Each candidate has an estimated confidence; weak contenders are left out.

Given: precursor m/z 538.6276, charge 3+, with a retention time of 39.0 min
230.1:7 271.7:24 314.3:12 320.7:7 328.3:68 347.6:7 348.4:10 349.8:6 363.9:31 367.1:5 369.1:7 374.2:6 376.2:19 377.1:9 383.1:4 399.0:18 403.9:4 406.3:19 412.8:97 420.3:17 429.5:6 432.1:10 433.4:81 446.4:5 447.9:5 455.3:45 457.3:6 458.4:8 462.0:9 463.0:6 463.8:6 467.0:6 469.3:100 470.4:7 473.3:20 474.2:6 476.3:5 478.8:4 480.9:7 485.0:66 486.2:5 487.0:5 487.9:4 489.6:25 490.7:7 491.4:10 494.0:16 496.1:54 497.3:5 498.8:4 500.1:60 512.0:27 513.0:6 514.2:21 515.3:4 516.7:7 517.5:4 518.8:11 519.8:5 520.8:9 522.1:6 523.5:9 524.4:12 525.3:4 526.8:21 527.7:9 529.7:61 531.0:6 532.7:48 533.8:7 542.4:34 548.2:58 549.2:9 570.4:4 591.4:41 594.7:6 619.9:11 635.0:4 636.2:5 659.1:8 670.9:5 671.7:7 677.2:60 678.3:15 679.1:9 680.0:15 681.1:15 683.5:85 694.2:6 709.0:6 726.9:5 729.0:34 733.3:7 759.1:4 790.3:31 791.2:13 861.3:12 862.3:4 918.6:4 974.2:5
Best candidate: [TMT6plex]-RSS[Phospho]LAIEDGK[TMT6plex] (prob. 0.80) / [TMT6plex]-RS[Phospho]SLAIEDGK[TMT6plex] (prob. 0.15)
Neutral mass: 1612.861 Da
Peaks accounted for (first sequence):
b3-H3PO4++: 271.7
b4-H3PO4++: 328.3
b5-H3PO4++: 363.9
y1: 376.2
b5++: 412.8
b6-H3PO4++: 420.3
y2: 433.4
b6++: 469.3
b2: 473.3
b2 iso1: 474.2
b7-H3PO4++: 485.0
parent-H2O+++: 532.7
b8-H3PO4++ or b3-H3PO4: 542.4
y3: 548.2
y3 iso1: 549.2
b8++: 591.4
b9++: 619.9
y4: 677.2
y4 iso1: 678.3
y5: 790.3
y5 iso1: 791.2
y6: 861.3
y6 iso1: 862.3

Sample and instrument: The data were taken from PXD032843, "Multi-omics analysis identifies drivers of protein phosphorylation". The sample under study is from Mus musculus. Conditions of this sample: strain: Collaborative Cross strains (mixed in multiplex); material: liver; treatment: fasted 6 hours; extract: Fe-NTA phosphopeptide enrichment; multiplexed samples: male and female mice of 58 Collaborative Cross strains plus pooled reference. The proteins were cleaved with trypsin. The peptide ions were fragmented by CID. Low-resolution MS/MS; allow 0.5 m/z on fragment masses.